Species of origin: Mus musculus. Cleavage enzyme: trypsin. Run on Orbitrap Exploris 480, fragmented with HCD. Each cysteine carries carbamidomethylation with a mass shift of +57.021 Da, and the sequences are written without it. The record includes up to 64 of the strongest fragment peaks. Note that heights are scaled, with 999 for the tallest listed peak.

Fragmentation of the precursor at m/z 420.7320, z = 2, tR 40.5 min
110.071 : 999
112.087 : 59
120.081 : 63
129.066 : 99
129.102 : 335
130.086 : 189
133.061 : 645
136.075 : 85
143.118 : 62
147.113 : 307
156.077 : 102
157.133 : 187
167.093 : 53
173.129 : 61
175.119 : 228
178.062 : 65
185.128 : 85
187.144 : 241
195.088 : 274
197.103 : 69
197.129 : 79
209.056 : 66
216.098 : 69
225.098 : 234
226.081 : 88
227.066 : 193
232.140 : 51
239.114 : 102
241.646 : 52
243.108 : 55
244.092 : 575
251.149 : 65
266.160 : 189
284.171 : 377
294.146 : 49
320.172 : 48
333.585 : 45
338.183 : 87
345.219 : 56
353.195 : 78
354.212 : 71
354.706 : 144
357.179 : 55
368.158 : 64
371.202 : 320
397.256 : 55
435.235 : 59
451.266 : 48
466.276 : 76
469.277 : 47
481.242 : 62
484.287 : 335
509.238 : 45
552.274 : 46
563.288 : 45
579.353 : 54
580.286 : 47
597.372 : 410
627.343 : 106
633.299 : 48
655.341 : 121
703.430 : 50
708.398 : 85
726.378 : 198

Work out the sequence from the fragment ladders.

The uncharged mass of the precursor at m/z 420.7320 (2+) is 839.449 Da.

y series (read from the C-terminus; start 19.018, water plus a proton):
y1 147.113: +128.095 = K
y2 284.171: +137.058 = H
y3 371.202: +87.031 = S
y4 484.287: +113.085 = L/I
y5 597.372: +113.085 = L/I
Gap from the last y ion to MH+: 243.08 = perhaps D + Q, or E + N, or G + W (order unknown)

b series from the N-terminal end, starting value H+ (1.007):
b2 244.092: +243.085 = perhaps D + Q, or E + N, or G + W (order unknown)
b3 357.179: +113.087 = L/I

Putting the steps together: [gap 243.085]LLSHK. This is not a full sequence. L is written for L/I.

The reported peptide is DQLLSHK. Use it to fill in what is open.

243.085 Da is DQ, whose residues add up to 243.086.
Total: 839.450 Da calculated, 839.449 Da from the precursor.

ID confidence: 0.99
Annotation: [(110.071, "Imm-H"), (244.092, "b2"), (597.372, "y5"), (284.171, "y2"), (129.102, "y1-H2O"), (484.287, "y4"), (371.202, "y3"), (147.113, "y1"), (225.098, "internal SH"), (227.066, "b2-NH3"), (130.086, "y1-NH3"), (266.160, "y2-H2O"), (354.706, "y6-NH3 2+"), (226.081, "b2-H2O"), (338.183, "internal LSH"), (708.398, "y6-NH3"), (353.195, "y3-H2O"), (466.276, "y4-H2O"), (354.212, "y6-H2O 2+"), (197.103, "internal SH-CO"), (216.098, "a2"), (357.179, "b3"), (320.172, "internal LSH-H2O"), (451.266, "internal LLSH")]